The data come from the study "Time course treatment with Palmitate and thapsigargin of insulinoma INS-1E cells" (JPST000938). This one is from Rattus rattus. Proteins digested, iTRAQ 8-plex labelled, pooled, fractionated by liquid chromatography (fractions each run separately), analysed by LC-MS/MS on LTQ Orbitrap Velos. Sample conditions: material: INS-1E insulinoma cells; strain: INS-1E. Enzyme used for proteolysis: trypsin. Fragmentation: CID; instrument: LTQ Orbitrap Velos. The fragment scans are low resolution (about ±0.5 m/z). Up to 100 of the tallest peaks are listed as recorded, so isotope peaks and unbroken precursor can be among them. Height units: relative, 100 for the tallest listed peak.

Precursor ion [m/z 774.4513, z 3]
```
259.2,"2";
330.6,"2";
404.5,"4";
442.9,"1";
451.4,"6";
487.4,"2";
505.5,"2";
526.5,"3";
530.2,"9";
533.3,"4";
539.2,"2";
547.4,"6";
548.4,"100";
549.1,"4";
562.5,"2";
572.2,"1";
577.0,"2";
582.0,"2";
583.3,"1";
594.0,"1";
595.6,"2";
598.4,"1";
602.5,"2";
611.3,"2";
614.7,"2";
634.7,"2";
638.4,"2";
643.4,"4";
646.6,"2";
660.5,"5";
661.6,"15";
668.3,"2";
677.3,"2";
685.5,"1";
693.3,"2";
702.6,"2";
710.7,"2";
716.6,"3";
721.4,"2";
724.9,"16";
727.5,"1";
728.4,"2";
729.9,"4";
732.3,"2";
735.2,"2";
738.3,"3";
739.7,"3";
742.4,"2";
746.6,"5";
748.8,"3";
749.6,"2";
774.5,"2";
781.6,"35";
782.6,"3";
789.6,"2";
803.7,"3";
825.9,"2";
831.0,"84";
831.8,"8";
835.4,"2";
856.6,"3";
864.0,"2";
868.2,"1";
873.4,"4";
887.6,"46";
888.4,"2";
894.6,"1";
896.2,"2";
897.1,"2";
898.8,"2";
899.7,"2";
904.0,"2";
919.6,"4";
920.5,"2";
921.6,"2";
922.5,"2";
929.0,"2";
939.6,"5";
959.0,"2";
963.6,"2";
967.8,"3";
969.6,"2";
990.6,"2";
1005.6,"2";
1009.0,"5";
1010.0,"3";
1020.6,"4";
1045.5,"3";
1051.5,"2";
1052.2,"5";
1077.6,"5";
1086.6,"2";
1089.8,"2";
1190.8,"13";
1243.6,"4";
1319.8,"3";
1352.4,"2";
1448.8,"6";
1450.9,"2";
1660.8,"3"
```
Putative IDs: {"[+304.2054]-VEGTDITGIEEIVIPK[+304.2054]": 0.99}
Modified residues: an iTRAQ 8-plex tag on the N-terminus and an iTRAQ 8-plex tag on K16 | Chemical formula: C90[13C]14H177N23[15N]2O33 | Monoisotopic mass: 2320.3351 Da | Mass error: -1.3 ppm | Backbone bonds with an ion: 11 of 15 | Source protein: Small ribosomal subunit protein mS39 (Ptcd3, A0A8I6ANU2) | Location: 71-86 | Measured neutral mass: 2320.332 Da
Peak identities: 451.4 y(1), 530.2 b(8)-H2O^2 or y(2)-H2O, 533.3 b(2), 548.4 y(2), 660.5 b(10)^2, 661.6 y(3), 724.9 b(11)^2, 781.6 b(12)^2, 831.0 b(13)^2, 856.6 y(5)-NH3, 887.6 b(14)^2, 919.6 b(6), 920.5 b(6) M+1, 1020.6 b(7), 1077.6 b(8), 1190.8 b(9), 1319.8 b(10), 1448.8 b(11), 1660.8 b(13)